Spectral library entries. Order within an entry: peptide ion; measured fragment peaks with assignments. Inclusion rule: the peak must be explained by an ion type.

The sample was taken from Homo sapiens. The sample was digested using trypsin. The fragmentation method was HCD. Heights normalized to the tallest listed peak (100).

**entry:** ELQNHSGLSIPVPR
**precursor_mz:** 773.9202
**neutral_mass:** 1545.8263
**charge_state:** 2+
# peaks
* 110.072 -> 14 [H immonium]
* 175.119 -> 11 [y1]
* 255.146 -> 11 [y2-NH3]
* 272.171 -> 24 [y2]
* 468.293 -> 53 [y4]
* 531.810 -> 8 [y10^2]
* 581.381 -> 9 [y5]
* 588.822 -> 13 [y11^2]
* 594.300 -> 10 [a5]
* 622.294 -> 14 [b5]
* 643.855 -> 10 [y12-H2O^2]
* 644.345 -> 14 [y12-NH3^2]
* 652.862 -> 17 [y12^2]
* 668.410 -> 19 [y6]
* 709.329 -> 11 [b6]
* 764.915 -> 100 [precursor-H2O^2]
* 838.513 -> 25 [y8]
* 879.433 -> 9 [b8]
* 925.547 -> 48 [y9]
* 1061.545 -> 10 [b10-H2O]
* 1062.601 -> 17 [y10]
* 1079.547 -> 10 [b10]
* 1176.651 -> 16 [y11]
* 1275.683 -> 7 [b12]
//
Probability: 99%